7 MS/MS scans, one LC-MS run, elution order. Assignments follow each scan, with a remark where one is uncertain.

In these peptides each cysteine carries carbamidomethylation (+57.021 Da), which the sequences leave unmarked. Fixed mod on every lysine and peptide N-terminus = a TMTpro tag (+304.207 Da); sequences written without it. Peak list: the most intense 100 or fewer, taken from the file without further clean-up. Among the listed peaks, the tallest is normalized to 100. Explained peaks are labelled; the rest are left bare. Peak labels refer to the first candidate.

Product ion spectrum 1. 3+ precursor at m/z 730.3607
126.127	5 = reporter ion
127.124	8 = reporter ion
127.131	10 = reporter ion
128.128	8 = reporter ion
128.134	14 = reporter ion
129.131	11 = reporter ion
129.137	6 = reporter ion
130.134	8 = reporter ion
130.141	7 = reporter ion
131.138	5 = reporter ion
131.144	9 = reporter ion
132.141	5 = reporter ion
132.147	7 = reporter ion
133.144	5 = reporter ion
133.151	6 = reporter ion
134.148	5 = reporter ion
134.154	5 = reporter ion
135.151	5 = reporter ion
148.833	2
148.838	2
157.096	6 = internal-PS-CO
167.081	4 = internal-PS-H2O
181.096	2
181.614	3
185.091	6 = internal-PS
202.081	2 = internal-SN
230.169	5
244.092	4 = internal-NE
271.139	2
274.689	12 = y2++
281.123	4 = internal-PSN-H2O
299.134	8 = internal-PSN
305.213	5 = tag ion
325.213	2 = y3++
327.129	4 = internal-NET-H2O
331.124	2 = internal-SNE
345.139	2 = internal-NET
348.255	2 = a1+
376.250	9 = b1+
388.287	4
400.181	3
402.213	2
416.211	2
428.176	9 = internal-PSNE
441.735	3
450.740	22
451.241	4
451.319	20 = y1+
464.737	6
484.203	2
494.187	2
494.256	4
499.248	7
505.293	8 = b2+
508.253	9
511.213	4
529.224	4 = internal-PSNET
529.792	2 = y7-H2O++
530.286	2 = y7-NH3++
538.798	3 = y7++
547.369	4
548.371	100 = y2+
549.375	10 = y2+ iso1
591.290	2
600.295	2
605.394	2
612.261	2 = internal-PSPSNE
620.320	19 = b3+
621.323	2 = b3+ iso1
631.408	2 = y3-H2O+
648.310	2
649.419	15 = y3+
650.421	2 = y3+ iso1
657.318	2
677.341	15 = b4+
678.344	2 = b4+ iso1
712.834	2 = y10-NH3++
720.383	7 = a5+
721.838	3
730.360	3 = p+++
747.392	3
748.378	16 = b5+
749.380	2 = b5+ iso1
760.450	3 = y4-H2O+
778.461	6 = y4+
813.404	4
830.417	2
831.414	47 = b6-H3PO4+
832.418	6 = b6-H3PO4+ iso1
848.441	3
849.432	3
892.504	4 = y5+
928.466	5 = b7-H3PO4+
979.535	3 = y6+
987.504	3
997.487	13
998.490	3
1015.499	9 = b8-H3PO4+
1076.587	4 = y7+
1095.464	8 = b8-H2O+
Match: AEDGAT[Phospho]PSPSNETPK, high, 99%
PTMs: phosphorylation on T6; Theoretical neutral mass: 2188.0546 Da; Share of listed intensity explained: 80%; Precursor neutral mass: 2188.060 Da

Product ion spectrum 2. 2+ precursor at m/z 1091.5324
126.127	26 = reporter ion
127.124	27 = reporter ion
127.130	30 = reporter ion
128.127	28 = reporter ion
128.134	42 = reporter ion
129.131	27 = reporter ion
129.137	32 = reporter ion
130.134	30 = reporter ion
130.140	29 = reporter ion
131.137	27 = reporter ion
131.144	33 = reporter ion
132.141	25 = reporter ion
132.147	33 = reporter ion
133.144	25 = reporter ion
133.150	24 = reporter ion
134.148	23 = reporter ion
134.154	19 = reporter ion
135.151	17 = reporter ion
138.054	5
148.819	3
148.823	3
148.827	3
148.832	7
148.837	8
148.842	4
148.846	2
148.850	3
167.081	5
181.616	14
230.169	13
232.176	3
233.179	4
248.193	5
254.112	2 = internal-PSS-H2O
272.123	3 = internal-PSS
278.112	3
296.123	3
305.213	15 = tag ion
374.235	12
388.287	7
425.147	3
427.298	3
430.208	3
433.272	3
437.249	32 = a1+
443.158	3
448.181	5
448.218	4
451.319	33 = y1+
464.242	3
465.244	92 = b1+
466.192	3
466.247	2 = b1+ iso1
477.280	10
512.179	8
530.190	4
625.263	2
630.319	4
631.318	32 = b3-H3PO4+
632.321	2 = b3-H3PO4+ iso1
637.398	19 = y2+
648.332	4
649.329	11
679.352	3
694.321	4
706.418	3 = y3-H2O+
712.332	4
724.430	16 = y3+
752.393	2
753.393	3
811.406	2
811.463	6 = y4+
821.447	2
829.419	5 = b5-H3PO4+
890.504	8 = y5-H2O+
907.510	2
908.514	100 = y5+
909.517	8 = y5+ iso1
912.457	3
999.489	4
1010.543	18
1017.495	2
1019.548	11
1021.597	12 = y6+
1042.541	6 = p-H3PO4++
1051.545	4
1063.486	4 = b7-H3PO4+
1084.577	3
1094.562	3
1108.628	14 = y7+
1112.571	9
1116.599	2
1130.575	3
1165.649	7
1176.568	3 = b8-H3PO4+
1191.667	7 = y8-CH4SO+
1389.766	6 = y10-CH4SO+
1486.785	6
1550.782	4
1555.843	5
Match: CPS[Phospho]PTM[Oxidation]SLPSSWK, fairly high, 95%
PTMs: phosphorylation on S3 and oxidation on M6; Theoretical neutral mass: 2181.0497 Da; Share of listed intensity explained: 77%; Precursor neutral mass: 2181.050 Da

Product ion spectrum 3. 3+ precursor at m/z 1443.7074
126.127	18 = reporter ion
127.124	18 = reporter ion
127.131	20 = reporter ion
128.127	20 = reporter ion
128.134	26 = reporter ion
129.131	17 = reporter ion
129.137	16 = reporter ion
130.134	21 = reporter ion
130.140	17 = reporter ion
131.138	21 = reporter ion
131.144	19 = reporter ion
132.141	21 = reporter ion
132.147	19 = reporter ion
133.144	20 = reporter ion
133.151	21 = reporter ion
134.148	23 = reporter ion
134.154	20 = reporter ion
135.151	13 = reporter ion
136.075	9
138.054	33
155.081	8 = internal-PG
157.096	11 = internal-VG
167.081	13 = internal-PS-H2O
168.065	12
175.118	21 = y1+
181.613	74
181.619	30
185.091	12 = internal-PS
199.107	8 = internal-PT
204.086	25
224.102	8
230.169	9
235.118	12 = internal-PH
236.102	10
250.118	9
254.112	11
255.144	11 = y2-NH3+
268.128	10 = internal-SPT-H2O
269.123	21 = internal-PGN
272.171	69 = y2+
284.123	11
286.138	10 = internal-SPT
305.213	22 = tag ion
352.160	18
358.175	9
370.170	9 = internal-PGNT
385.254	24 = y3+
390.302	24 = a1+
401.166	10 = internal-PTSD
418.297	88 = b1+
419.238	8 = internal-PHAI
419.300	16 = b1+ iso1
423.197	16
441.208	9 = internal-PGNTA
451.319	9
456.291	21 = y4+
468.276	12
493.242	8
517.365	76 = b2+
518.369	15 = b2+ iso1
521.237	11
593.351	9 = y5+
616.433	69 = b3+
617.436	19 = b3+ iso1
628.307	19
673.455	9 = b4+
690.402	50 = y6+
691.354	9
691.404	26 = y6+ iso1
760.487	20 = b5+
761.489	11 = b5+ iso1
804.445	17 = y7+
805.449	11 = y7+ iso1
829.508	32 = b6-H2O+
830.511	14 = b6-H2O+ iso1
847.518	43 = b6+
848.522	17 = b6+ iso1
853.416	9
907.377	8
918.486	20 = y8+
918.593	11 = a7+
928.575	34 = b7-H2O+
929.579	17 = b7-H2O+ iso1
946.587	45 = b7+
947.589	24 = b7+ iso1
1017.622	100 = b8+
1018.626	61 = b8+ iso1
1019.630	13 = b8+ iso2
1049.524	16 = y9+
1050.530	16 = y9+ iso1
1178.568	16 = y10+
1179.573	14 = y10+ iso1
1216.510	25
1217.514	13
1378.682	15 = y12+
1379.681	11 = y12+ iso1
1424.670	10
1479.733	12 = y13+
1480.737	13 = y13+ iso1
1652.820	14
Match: IVVGSSVAPGNTAPS[Phospho]PSSPTSPTSDATTSLEMNNPHAIPR, very low, 30%; or IVVGSSVAPGNTAPSPSSPTS[Phospho]PTSDATTSLEMNNPHAIPR, very low, 20%; or IVVGSSVAPGNTAPSPSS[Phospho]PTSPTSDATTSLEMNNPHAIPR, very low, 20%; or IVVGSSVAPGNTAPSPSSPTSPTS[Phospho]DATTSLEMNNPHAIPR, very low, 10%
Precursor neutral mass: 4328.100 Da

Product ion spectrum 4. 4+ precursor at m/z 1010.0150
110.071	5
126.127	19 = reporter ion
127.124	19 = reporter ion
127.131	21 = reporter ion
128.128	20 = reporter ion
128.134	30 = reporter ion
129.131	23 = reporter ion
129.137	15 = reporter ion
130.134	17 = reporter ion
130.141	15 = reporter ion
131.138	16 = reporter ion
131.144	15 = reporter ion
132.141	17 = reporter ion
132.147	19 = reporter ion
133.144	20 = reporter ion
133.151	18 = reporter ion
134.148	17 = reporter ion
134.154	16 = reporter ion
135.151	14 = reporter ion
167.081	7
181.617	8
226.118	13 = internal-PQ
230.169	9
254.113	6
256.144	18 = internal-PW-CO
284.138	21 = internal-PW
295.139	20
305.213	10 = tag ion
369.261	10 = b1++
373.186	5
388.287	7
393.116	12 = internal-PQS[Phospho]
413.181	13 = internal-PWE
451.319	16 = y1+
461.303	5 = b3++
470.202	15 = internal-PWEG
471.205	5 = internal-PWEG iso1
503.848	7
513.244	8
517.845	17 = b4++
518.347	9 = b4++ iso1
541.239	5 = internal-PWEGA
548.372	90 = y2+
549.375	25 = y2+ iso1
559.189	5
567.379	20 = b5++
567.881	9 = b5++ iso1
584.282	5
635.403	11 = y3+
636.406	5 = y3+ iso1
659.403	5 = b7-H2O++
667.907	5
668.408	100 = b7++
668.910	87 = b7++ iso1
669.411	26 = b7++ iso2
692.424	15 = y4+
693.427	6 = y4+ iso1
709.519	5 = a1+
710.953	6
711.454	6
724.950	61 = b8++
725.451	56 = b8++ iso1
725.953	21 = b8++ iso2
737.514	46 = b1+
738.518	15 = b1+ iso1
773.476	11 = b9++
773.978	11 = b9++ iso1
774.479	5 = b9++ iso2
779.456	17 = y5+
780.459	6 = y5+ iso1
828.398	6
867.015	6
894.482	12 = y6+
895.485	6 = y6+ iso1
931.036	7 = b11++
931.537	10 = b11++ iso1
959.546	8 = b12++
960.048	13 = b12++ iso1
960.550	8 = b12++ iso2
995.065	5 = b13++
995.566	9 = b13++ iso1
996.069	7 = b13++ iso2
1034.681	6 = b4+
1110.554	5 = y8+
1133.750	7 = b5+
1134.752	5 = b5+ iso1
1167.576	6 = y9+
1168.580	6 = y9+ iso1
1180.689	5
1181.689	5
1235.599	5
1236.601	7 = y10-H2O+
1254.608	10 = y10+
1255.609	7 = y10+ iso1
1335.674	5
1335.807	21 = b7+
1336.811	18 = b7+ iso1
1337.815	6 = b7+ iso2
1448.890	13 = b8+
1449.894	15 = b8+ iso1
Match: KPSLVSDLPWEGAAPQS[Phospho]PSFSGSEDSGSPK, medium, 75%; or KPSLVSDLPWEGAAPQSPS[Phospho]FSGSEDSGSPK, very low, 20%
Precursor neutral mass: 4036.031 Da

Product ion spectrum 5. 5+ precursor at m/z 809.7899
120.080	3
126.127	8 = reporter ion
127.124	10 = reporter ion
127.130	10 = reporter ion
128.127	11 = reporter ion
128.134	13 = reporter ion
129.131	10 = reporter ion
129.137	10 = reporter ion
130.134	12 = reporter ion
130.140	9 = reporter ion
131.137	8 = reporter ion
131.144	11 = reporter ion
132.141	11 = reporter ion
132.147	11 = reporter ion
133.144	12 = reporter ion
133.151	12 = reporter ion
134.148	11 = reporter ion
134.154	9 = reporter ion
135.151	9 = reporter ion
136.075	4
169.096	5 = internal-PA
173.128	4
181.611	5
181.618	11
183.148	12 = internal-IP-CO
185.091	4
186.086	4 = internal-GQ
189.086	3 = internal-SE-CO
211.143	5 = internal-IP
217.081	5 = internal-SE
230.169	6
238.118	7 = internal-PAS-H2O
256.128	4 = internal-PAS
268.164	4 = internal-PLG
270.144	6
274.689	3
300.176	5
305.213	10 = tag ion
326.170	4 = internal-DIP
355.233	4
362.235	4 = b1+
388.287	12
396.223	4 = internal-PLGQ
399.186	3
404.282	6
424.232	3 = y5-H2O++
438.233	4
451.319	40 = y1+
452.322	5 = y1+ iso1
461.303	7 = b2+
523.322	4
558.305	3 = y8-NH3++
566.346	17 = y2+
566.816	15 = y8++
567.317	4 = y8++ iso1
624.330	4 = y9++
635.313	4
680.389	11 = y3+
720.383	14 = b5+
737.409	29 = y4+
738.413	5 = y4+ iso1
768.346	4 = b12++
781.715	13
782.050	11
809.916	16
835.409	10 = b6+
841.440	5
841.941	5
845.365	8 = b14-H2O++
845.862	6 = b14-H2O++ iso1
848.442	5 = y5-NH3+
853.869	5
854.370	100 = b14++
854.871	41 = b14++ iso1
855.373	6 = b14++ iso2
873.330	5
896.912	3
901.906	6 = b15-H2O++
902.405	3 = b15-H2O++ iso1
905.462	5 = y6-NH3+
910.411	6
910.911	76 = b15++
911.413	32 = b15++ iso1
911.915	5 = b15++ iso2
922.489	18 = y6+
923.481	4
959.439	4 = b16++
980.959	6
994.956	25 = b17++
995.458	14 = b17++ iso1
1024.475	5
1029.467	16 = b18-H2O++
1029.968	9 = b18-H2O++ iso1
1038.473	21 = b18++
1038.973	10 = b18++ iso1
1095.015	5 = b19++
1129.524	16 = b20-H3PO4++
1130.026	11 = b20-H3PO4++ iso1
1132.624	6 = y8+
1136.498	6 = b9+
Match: GVGSDDGEDENRGDIPASIS[Phospho]LSEIDPLGQGNDK, low, 60%; or GVGSDDGEDENRGDIPAS[Phospho]ISLSEIDPLGQGNDK, very low, 35%
Precursor neutral mass: 4043.913 Da

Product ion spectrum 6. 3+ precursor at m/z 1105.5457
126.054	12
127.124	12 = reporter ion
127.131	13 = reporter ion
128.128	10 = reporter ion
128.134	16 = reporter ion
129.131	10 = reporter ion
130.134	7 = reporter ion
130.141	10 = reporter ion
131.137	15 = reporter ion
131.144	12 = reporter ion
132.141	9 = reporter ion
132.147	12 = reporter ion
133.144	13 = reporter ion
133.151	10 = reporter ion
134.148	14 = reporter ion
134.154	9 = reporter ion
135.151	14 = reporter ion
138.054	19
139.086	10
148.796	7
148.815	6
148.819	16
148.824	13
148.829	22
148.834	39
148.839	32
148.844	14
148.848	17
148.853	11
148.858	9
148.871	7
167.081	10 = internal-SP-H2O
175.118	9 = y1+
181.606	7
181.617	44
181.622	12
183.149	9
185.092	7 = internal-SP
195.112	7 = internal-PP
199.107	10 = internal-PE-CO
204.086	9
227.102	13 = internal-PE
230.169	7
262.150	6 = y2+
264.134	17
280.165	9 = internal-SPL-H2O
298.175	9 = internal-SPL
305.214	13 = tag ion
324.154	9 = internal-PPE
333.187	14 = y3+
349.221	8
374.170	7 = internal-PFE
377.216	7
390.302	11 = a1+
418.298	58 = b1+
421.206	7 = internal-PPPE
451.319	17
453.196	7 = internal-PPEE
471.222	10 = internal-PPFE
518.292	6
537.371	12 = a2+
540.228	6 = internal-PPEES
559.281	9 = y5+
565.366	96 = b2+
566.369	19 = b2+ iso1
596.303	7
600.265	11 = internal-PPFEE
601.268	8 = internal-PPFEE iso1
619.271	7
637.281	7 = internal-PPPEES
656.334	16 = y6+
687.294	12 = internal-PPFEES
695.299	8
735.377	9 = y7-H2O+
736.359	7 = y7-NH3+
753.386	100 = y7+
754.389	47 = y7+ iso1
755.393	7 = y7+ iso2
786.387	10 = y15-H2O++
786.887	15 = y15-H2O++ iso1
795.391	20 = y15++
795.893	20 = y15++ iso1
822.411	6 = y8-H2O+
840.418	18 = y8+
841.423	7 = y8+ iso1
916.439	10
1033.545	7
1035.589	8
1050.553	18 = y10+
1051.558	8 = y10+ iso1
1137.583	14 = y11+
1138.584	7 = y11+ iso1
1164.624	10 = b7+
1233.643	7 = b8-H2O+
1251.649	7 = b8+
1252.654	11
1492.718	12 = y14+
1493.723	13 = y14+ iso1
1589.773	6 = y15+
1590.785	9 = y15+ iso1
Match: LFPPFEESPLS[Phospho]PPPEESPLSPPPEASR, medium, 75%; or LFPPFEES[Phospho]PLSPPPEESPLSPPPEASR, very low, 25%
Precursor neutral mass: 3313.615 Da

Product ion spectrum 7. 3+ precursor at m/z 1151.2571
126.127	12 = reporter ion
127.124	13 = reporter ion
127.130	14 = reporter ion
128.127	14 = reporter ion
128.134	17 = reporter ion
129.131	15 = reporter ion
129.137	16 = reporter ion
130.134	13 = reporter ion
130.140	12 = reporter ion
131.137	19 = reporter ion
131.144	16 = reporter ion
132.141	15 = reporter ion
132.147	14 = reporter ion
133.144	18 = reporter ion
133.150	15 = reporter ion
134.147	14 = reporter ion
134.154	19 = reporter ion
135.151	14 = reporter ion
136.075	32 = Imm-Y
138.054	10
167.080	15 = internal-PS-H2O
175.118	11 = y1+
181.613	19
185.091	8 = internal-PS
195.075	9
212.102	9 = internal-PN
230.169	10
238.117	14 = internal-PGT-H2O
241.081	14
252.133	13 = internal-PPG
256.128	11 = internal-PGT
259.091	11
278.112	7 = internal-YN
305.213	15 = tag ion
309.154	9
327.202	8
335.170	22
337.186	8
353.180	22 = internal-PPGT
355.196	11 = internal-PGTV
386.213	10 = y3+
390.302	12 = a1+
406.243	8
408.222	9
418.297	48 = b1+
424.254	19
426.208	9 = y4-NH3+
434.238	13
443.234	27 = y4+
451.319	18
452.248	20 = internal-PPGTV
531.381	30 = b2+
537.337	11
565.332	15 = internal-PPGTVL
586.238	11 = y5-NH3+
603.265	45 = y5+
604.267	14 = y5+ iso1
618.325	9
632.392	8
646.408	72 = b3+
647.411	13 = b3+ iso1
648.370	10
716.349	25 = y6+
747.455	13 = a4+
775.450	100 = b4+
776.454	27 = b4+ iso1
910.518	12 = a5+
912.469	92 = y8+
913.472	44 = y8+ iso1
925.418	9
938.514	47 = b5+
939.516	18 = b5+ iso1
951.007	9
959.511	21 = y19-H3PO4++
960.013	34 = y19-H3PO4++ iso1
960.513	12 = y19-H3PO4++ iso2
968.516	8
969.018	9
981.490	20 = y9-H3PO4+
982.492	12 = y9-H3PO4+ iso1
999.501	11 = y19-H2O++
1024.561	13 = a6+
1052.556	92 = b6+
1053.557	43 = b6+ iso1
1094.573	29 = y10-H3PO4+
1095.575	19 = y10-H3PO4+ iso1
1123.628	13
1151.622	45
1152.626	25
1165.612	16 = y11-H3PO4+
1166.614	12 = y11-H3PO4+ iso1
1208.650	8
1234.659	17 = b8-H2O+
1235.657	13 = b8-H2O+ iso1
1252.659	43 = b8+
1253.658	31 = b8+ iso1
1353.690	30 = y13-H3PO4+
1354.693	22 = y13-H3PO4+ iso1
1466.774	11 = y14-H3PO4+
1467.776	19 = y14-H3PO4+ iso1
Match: LLDEYNVTPSPPGTVLTSALS[Phospho]PVICGPNR, high, 99%
PTMs: phosphorylation on S21; Theoretical neutral mass: 3450.7431 Da; Share of listed intensity explained: 82%; Precursor neutral mass: 3450.749 Da

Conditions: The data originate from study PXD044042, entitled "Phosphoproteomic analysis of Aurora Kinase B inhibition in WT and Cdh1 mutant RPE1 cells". Organism(s): Homo sapiens. The sample: strain: RPE1; material: cells; tmt mix: wild type and Cdh1 mutant, barasertib and untreated. The digestion used trypsin. The spectra come from Orbitrap Eclipse, and fragmentation was by HCD.